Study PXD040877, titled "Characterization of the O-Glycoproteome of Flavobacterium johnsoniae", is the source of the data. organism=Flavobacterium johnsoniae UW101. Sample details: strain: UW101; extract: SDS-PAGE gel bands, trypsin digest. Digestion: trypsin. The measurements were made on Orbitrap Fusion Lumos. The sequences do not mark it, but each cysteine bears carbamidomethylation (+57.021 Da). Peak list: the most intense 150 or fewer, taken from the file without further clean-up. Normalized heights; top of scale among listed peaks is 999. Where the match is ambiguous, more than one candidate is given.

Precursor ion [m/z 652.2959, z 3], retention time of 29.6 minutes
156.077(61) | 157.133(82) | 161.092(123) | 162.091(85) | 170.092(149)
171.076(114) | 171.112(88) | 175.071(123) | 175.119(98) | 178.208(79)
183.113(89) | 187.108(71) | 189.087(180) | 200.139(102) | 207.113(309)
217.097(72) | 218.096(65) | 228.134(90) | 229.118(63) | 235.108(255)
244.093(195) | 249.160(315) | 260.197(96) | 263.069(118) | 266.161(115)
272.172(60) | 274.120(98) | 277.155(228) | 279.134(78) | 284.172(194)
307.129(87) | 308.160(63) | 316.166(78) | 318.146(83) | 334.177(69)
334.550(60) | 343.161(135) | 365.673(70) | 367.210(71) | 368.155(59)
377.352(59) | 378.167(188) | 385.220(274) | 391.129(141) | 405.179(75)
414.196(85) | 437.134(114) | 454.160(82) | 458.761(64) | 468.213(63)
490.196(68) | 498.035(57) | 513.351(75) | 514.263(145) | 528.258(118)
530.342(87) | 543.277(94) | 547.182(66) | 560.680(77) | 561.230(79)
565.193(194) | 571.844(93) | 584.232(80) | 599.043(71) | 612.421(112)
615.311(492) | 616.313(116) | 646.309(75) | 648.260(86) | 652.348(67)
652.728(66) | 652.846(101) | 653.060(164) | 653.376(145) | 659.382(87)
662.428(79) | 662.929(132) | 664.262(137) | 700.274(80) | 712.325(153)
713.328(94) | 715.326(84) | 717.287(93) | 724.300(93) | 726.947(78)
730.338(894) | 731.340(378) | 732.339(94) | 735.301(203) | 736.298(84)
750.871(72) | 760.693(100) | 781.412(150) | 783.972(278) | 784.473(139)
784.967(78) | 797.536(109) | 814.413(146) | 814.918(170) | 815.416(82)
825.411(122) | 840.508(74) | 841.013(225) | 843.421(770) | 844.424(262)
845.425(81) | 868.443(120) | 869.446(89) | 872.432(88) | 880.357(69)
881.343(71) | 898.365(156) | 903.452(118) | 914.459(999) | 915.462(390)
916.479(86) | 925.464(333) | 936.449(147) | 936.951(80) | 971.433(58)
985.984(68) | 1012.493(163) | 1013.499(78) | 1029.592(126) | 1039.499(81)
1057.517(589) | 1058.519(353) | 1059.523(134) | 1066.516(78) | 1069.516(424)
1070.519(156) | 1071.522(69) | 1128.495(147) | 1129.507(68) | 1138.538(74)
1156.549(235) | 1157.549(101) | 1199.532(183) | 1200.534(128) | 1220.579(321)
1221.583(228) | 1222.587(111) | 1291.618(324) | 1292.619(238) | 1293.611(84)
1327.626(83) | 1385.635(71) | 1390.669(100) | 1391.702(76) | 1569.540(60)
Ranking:
1. SSM(ox)DQVAYE(me)ALDTETHK	0.90
Calculated monoisotopic mass: 1953.8626 Da
Share of listed intensity explained: 54%
Cleavages seen: 13 of 16
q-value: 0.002
From protein: Lipid/polyisoprenoid-binding YceI-like domain-containing protein (Fjoh_1781, A5FJ05)
Neutral mass: 1953.866 Da
Peak assignments:
284.17	y2
385.22	y3
514.26	y4
615.31	y5
308.16	y5++
730.34	y6
365.67	y6++
843.42	y7
914.46	y8
1057.52	y9
1220.58	y10
1291.62	y11
646.31	y11++
175.07	b2
437.13	b4
565.19	b5
664.26	b6
735.30	b7
898.37	b8
266.16	y2-H2O
367.21	y3-H2O
712.33	y6-H2O
825.41	y7-H2O
1039.50	y9-H2O
750.87	y13-H2O++
547.18	b5-H2O
717.29	b7-H2O
880.36	b8-H2O
881.34	b8-NH3
171.11	internal VA
200.14	internal QV-CO
207.11	internal AY-CO
228.13	internal QV
229.12	internal LD
235.11	internal AY
244.09	internal DQ
263.07	internal M(ox)D
279.13	internal YE(me)-CO
307.13	internal YE(me)
334.18	internal VAY
343.16	internal DQV
368.16	internal ETH
378.17	internal AYE(me)
391.13	internal M(ox)DQ
414.20	internal DQVA
490.20	internal M(ox)DQV
616.31	y5 isotope
713.33	y6-H2O isotope
731.34	y6 isotope
732.34	y6 2nd isotope
736.30	b7 isotope
844.42	y7 isotope
845.43	y7 2nd isotope
915.46	y8 isotope
1058.52	y9 isotope
1059.52	y9 2nd isotope
1221.58	y10 isotope
1222.59	y10 2nd isotope
1292.62	y11 isotope
1293.61	y11 2nd isotope